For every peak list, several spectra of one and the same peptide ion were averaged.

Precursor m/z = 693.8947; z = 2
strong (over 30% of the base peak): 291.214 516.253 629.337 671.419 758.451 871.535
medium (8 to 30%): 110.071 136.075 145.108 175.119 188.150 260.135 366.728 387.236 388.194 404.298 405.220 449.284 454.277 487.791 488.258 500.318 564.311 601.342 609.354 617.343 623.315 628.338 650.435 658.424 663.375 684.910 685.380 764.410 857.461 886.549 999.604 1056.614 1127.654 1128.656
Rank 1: [+144.1021]-DAGQISGLNVLR
Assignment confidence: high
Molecular formula: C56[13C]3H103N18[15N]O19
Assigned peaks:
145.108 → cleaved tag
175.119 → y1
260.135 → b1
388.194 → b3
488.258 → a4
516.253 → b4
601.342 → a5
629.337 → b5
671.419 → y6
685.380 → precursor-NH3 2+
758.451 → y7
871.535 → y8
1056.614 → y10
1127.654 → y11
1128.656 → y11 isotope

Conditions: Species sampled: Plasmodium falciparum. Which fragmentation method? HCD.